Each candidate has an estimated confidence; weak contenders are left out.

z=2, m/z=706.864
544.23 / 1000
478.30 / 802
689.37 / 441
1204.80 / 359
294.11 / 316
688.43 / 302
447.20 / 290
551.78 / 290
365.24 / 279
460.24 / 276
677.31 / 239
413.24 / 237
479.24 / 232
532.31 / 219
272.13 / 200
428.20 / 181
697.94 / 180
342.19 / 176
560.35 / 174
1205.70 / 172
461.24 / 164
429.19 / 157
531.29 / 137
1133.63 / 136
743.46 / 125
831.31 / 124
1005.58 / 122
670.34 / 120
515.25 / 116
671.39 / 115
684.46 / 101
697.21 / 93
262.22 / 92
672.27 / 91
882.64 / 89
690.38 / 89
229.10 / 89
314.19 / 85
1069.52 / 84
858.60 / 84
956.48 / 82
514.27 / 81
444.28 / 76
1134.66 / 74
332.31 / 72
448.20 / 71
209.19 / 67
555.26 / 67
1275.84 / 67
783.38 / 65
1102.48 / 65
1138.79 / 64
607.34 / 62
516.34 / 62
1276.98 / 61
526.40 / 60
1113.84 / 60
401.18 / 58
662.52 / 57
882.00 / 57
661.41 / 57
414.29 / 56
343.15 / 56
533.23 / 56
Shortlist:
1) HAAQFDLVAGQAGK, high, 99%
Formula: C62H97N19O19
Calculated mass: 1411.7208 Da
Intensity explained: 21%
Bonds covered: 8 of 13
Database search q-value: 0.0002
Source protein: Peptidase, M3 (Thimet oligopeptidase) family (MXAN_7104, Q1CWK6)
Taxon: Myxococcus xanthus
Observed mass: 1411.713 Da
Assignments:
  1204.80 y12
  460.24 y5
  697.94 prec-H2O^2
  1205.70 y12 isotope
  531.29 y6
  1133.63 y11
  743.46 y8
  1005.58 y10
  670.34 b6
  262.22 b3-H2O
  858.60 y9
  514.27 y6-NH3
  1134.66 y11 isotope
  209.19 b2
  555.26 b5
  783.38 b7

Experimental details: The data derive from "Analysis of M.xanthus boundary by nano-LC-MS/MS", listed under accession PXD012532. The sample was prepared from Myxococcus xanthus DK 1622. Sample details: strain: DK1622; material: colony cells from interaction zone; medium: CTT agar (1.5%); pairing: wild type with wild type (non-boundary); genotype: wild type. Digestion enzyme: trypsin. Spectra from LTQ Orbitrap Velos, fragmentation method CID. Expect fragment mass errors of up to 0.5 m/z.